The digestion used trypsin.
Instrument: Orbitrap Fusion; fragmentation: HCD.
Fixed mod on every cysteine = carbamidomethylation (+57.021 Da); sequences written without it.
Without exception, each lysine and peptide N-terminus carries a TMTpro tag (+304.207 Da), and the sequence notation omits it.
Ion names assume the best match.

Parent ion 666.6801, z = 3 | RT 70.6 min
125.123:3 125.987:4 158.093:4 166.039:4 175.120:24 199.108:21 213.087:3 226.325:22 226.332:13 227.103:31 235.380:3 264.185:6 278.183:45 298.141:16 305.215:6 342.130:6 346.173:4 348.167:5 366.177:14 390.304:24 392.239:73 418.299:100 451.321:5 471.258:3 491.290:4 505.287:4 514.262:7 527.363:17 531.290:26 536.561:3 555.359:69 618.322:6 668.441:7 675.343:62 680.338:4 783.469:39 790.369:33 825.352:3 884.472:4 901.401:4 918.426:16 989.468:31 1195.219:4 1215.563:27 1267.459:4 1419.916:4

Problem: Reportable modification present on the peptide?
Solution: None to report.

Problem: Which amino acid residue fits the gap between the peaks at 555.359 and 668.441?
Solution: Gap 113.082: leucine or isoleucine (L/I), residue mass 113.084.

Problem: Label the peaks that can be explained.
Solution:
y1: 175.120
y5: 531.290
y6: 618.322
y7: 675.343
y8: 790.369
y9: 918.426
y10: 989.468
y12: 1215.563
b1: 418.299
b2: 555.359
b2++: 278.183
b3: 668.441
b4: 783.469
b4++: 392.239
b6++: 505.287
y1-NH3: 158.093
y3-NH3: 346.173
y5-NH3: 514.262
y9-NH3: 901.401
a1: 390.304
a2: 527.363
int PE-CO: 199.108
int DP: 213.087
int PE: 227.103
int PEA: 298.141
int DPE: 342.130
int HID: 366.177
intact tag: 305.215

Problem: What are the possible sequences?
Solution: IHIDPEAQDGSPATSR [99%]

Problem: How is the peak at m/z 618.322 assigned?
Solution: It is y6 at m/z 618.322: the last 6 residues (SPATSR), charge 1+.